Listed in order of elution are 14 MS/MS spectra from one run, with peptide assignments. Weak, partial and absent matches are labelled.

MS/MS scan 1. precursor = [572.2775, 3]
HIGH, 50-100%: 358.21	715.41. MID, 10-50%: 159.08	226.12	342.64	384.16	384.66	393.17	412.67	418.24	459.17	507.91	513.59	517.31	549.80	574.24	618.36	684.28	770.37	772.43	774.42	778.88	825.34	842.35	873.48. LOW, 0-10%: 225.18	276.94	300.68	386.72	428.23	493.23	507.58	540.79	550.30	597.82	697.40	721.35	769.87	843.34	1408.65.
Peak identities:
159.08: b2
226.12: internal PQ
300.68: y6-18^2
358.21: y7^2
386.72: y8^2
418.24: y4
459.17: internal PSC(cam)GG
517.31: y5
540.79: y11-18^2
549.80: y11^2
597.82: y13-18^2
618.36: y6
697.40: y7-18
715.41: y7
721.35: y15-18^2
770.37: y16-17^2
772.43: y8
778.88: y16^2
842.35: b9
873.48: y9
Putative IDs:
1. GTPSC(cam)GGPQTGPTVTAAR, probability 0.90
Theoretical neutral mass: 1713.8104 Da; Error: +0.1 ppm; Matched intensity: 68%; Residues the ladder does not order: G1-T2, P3-G7, P8-Q9, T15-R18

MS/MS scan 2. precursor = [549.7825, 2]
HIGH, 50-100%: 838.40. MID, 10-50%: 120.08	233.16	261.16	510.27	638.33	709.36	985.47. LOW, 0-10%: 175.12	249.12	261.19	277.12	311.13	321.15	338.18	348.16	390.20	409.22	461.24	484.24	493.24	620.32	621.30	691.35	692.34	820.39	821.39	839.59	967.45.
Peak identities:
120.08: immonium F
175.12: y1
233.16: a2
249.12: internal FE-28
261.16: b2
277.12: internal FE
321.15: y2-17
338.18: y2
348.16: internal FEA
390.20: b3
409.22: y3
461.24: b4
484.24: y8-18^2
493.24: y8^2
510.27: y4
620.32: y5-18
621.30: y5-17
638.33: y5
691.35: y6-18
692.34: y6-17
709.36: y6
820.39: y7-18
821.39: y7-17
838.40: y7
967.45: y8-18
985.47: y8
Putative IDs:
1. IFEAQTAYR, probability 0.99
Theoretical neutral mass: 1097.5506 Da; Error: -0.1 ppm; Matched intensity: 99%; Residues the ladder does not order: none

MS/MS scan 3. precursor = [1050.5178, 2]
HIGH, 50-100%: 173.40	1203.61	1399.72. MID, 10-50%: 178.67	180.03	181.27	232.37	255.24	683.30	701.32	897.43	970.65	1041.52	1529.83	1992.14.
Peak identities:
683.30: b8-18
701.32: b8
897.43: b10
1041.52: parent-18^2
1203.61: y11
1399.72: y13
Putative IDs:
1. SPSAGTAEPVPNQVGLETM(ox)AK, probability 0.60

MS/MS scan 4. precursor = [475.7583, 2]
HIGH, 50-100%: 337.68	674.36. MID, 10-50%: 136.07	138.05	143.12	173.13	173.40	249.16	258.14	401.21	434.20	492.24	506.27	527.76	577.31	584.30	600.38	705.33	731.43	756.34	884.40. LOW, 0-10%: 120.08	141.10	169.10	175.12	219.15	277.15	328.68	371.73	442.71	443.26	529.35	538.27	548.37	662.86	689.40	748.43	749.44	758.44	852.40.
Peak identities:
120.08: immonium F
136.07: immonium Y
141.10: internal PA-28
169.10: internal PA
175.12: y1
249.16: a2
277.15: b2
328.68: y6-18^2
337.68: y6^2
506.27: y4
577.31: y5
674.36: y6
Putative IDs:
1. YLPASFPR, probability 0.95
Theoretical neutral mass: 949.5022 Da; Error: -0.1 ppm; Matched intensity: 52%; Residues the ladder does not order: Y1-L2, S5-P7

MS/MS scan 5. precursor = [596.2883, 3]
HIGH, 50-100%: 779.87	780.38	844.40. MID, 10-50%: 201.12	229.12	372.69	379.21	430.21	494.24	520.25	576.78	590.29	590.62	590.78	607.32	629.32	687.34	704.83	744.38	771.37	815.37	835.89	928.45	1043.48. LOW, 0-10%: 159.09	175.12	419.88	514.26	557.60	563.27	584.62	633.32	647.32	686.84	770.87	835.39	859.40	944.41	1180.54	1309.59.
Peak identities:
159.09: immonium W
175.12: y1
201.12: a2
229.12: b2
372.69: y6^2
379.21: y3
430.21: y7^2
494.24: y4
520.25: y12^3
563.27: y13^3
590.29: parent-18^3
590.62: parent-18^3 isotope
590.78: b9^2
607.32: y5
629.32: y10^2
647.32: b10^2
686.84: y11^2
687.34: y11^2 isotope
704.83: b11^2
744.38: y6
770.87: y12-18^2
771.37: y12-17^2
779.87: y12^2
780.38: y12^2 isotope
835.39: y13-18^2
835.89: y13-18^2 isotope
844.40: y13^2
859.40: y7
928.45: b7
1043.48: b8
1180.54: b9
Putative IDs:
1. VEWDRIEDHLDGFR, probability 0.99
Theoretical neutral mass: 1785.8434 Da; Error: -0.2 ppm; Matched intensity: 92%; Residues the ladder does not order: R5-E7, G12-F13

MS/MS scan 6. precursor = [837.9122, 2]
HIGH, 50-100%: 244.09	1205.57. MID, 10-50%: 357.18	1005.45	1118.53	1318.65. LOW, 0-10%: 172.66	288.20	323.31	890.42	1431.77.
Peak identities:
244.09: b2
288.20: y2
357.18: b3
890.42: y7
1005.45: y8
1118.53: y9
1205.57: y10
1318.65: y11
Putative IDs:
1. DQLISLDEQESEIR, probability 0.99
Theoretical neutral mass: 1673.8108 Da; Error: -0.6 ppm; Matched intensity: 93%; Residues the ladder does not order: D1-Q2, E8-E12, I13-R14

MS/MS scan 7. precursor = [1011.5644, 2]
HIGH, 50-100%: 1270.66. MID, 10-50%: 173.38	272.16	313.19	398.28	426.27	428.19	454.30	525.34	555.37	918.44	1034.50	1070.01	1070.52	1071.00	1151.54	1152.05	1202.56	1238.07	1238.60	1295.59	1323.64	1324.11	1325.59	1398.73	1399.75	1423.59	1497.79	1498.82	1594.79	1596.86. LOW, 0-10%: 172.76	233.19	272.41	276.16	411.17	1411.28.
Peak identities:
313.19: b4
398.28: a5
426.27: b5
525.34: b6
1270.66: y11
1398.73: y12
1497.79: y13
1596.86: y14
Putative IDs:
1. VAAAIVVQPSVVIDQEDLR, probability 0.90
Theoretical neutral mass: 2021.1157 Da; Error: -0.7 ppm; Matched intensity: 37%; Residues the ladder does not order: V1-A4, P9-R19

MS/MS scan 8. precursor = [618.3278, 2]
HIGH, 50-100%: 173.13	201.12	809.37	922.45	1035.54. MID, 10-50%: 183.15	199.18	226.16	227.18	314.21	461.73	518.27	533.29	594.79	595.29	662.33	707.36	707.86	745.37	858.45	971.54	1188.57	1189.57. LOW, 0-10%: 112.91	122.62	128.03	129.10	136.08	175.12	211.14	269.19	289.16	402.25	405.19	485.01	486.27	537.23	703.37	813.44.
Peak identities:
173.13: a2
175.12: y1
199.18: internal LI-28
201.12: b2
227.18: internal LI
289.16: y2
314.21: b3
402.25: y3
405.19: y6^2
461.73: y7^2
518.27: y8^2
533.29: y4
662.33: y5
703.37: b6
745.37: y6-64
809.37: y6
858.45: y7-64
922.45: y7
971.54: y8-64
1035.54: y8
Putative IDs:
1. TVLIM(ox)EMINR, probability 0.99
Theoretical neutral mass: 1234.6414 Da; Error: -0.3 ppm; Matched intensity: 76%; Residues the ladder does not order: T1-V2

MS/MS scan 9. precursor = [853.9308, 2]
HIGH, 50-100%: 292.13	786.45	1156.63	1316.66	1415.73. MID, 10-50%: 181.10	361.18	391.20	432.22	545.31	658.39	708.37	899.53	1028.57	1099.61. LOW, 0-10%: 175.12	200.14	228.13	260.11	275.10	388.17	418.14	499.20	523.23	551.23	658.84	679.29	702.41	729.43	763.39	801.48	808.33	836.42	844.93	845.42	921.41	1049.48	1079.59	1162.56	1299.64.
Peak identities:
175.12: y1
200.14: internal QV-28
228.13: internal QV
260.11: internal VC(cam)
275.10: b2-17
292.13: b2
361.18: y3
388.17: internal QVC(cam)
391.20: b3
418.14: internal C(cam)GAE
432.22: y4
523.23: a4
545.31: y5
551.23: b4
658.39: y6
658.84: y13^2
679.29: b6
708.37: y14^2
729.43: y7
763.39: y15-18^2
786.45: y8
808.33: b7
844.93: parent-18^2
845.42: parent-17^2
899.53: y9
921.41: b8
1028.57: y10
1049.48: b10
1099.61: y11
1156.63: y12
1162.56: b11
1299.64: y13-17
1316.66: y13
1415.73: y14
Putative IDs:
1. YQVC(cam)GAELGALLAGER, probability 0.99
Theoretical neutral mass: 1705.8458 Da; Error: +0.8 ppm; Matched intensity: 96%; Residues the ladder does not order: Y1-Q2, G14-E15

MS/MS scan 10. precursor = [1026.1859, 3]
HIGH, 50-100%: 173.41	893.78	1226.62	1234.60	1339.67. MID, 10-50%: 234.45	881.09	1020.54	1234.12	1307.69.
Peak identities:
1226.62: y11
1234.12: y23^2
1339.67: y12
Putative IDs:
1. LQGTPIFSM(ox)MTVATAATLPSSHISQSDLR, probability 0.30
2. LQGTPIFSMM(ox)TVATAATLPSSHISQSDLR, probability 0.30

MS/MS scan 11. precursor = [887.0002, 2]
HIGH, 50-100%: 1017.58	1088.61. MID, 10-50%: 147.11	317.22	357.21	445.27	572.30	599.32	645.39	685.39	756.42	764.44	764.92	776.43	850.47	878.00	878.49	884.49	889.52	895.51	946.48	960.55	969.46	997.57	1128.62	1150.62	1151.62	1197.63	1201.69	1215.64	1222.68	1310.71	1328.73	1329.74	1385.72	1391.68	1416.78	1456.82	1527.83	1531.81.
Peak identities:
147.11: y1
317.22: y3
357.21: b3
445.27: y4
572.30: b5
599.32: b12-18^2
645.39: y6
685.39: b6
756.42: b7
776.43: y7
878.00: parent-18^2
878.49: parent-17^2
884.49: b9
889.52: y8
960.55: y9
997.57: b10
1017.58: y10
1088.61: y11
1128.62: b11
1197.63: b12-18
1201.69: y12
1215.64: b12
1310.71: b13-18
1328.73: b13
1329.74: y13
1416.78: y14
1527.83: b15
1531.81: y15
Putative IDs:
1. KLDSQLAGALMSIQAVK, probability 0.99
Theoretical neutral mass: 1771.9866 Da; Error: -0.4 ppm; Matched intensity: 82%; Residues the ladder does not order: K1-L2

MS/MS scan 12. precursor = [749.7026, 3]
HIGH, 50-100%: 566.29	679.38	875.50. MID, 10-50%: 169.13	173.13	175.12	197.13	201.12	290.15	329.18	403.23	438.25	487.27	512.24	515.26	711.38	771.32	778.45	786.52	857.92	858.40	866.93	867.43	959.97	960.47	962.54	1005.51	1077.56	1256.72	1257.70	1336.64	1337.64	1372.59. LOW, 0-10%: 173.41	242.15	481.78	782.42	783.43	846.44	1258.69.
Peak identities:
169.13: internal PV-28
173.13: a2
175.12: y1
197.13: internal PV
201.12: b2
242.15: internal LQ
290.15: y2
329.18: b3
403.23: y3
438.25: y7^2
481.78: y8^2
487.27: a4
512.24: internal PVAED
515.26: b4
566.29: y4
679.38: y5
711.38: b6
778.45: y6
782.42: b7
857.92: y16-18^2
858.40: y16-17^2
866.93: y16^2
867.43: y16^2 isotope
875.50: y7
959.97: y17^2
960.47: y17^2 isotope
962.54: y8
1077.56: y9
1336.64: y12
1337.64: y12 isotope
1372.59: b13
Putative IDs:
1. SLQWPVAEDGSDSPVLYLDR, probability 0.99
Theoretical neutral mass: 2246.0855 Da; Error: +0.2 ppm; Matched intensity: 86%; Residues the ladder does not order: S1-L2, P5-V6, D9-S11

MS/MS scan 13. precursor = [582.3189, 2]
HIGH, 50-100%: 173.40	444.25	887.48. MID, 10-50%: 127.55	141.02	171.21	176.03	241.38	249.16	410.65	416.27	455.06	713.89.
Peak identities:
249.16: a2
444.25: y7^2
887.48: y7
Putative IDs:
1. LYEEEIRVL, probability 0.60

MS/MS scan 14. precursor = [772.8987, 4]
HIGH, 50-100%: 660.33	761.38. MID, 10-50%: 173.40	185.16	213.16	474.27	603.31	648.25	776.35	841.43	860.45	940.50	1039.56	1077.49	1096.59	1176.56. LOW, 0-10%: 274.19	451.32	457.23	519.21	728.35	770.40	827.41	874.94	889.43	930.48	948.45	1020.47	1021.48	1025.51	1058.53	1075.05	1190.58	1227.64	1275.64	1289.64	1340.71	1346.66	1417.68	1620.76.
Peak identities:
185.16: a2
213.16: b2
274.19: y2
457.23: b4
474.27: y4
519.21: internal PEYE
603.31: y5
648.25: internal PEYEE
660.33: y6
761.38: y7
770.40: b7
841.43: b8
860.45: y8
874.94: y15^2
940.50: b9
1025.51: y18^2
1039.56: b10
1058.53: b19^2
1075.05: y19^2
1096.59: b11
1227.64: b12
1340.71: b13
1620.76: y14
Putative IDs:
1. VIEDIEAAVVGMLKPEYEEIVTGEAEVR, probability 0.99
Theoretical neutral mass: 3087.5686 Da; Error: -0.9 ppm; Matched intensity: 75%; Residues the ladder does not order: V1-I2, E3-D4, I5-A7, P15-E19, A25-E26, V27-R28

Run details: Taxon: Ferrimicrobium acidiphilum DSM 19497. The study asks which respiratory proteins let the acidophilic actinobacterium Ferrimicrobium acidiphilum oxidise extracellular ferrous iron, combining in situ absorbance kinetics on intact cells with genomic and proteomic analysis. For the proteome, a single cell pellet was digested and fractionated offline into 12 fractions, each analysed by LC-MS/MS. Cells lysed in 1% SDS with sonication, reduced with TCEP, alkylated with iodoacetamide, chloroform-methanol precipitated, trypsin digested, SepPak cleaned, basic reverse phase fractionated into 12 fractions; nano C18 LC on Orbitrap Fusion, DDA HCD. The sample: strain: DSM 19497; material: cells. Digestion protease: trypsin. Acquisition details: instrument Orbitrap Fusion, fragmentation HCD.